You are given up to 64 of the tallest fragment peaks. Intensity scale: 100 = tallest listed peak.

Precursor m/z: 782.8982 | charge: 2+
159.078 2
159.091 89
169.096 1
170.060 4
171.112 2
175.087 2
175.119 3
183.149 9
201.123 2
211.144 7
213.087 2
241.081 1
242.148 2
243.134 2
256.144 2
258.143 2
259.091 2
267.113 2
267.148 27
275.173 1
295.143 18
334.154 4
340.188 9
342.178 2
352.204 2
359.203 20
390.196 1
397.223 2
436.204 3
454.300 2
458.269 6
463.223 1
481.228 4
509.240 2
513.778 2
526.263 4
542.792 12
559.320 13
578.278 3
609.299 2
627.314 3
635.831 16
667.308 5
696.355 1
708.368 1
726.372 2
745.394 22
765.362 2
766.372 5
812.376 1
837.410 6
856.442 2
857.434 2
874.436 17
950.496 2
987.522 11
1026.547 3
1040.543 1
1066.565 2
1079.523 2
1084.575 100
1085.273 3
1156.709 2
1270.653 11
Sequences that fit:
1. FFWPLEWTVPSR [0.99]
Mods: none
Mass error: -3.6 ppm
Bonds covered: 9 of 11
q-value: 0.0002
Specificity: one end was not made by the enzyme
Residues the ladder does not order: P10-S11
Matched peaks: {"159.091": "immonium W", "175.119": "y1", "183.149": "PL-CO internal", "201.123": "TV internal", "211.144": "PL internal", "243.134": "LE internal", "267.148": "a2", "295.143": "b2", "334.154": "FW internal", "340.188": "PLE internal", "342.178": "y3-NH3", "359.203": "y3", "397.223": "WPL internal", "458.269": "y4", "481.228": "b3", "526.263": "WPLE internal", "542.792": "y9(2+)", "559.320": "y5", "578.278": "b4", "627.314": "y10-NH3(2+)", "635.831": "y10(2+)", "745.394": "y6", "856.442": "y7-H2O", "874.436": "y7", "987.522": "y8", "1066.565": "y9-H2O", "1084.575": "y9", "1270.653": "y10"}

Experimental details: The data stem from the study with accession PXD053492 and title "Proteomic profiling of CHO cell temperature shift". Sample origin: Cricetulus griseus. Protein digestion was performed with trypsin. These are HCD spectra acquired on Orbitrap Eclipse.